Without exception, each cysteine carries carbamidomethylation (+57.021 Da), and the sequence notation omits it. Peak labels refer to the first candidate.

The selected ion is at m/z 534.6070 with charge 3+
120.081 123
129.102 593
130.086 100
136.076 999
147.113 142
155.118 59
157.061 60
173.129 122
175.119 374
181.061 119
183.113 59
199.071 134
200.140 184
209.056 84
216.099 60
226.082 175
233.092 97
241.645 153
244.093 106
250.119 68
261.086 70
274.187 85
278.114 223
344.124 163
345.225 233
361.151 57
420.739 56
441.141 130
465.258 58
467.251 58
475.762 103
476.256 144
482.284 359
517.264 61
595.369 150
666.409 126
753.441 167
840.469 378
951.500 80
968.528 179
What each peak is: imm. Y 136.08, y1 175.12, a2 216.10, b2-H2O 226.08, y4(2+) 241.65, b2 244.09, NY-CO internal 250.12, y2 274.19, NY internal 278.11, y3 345.23, y8(2+) 420.74, y4-NH3 465.26, y9-H2O(2+) 475.76, y9-NH3(2+) 476.26, y4 482.28, y5 595.37, y6 666.41, y7 753.44, y8 840.47, y9-NH3 951.50, y9 968.53
Interpretation: ENYNIQSSALHAVR (prob. 0.99)
Modifications: none
Monoisotopic mass: 1600.7958 Da
Precursor error: +2.1 ppm
Matched intensity: 64%
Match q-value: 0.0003
From protein: Uncharacterized protein (TDE_2048, Q73L18)
Organism: Treponema denticola
Residues the ladder does not order: E1-N2, Y3-I5

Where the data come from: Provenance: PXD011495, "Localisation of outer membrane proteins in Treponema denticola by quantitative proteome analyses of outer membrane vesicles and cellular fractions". Organism: Treponema denticola ATCC 35405. Sample details: strain: ATCC 35405. Digested with trypsin. Mass spectrometer: Q Exactive. Fragmentation method: HCD.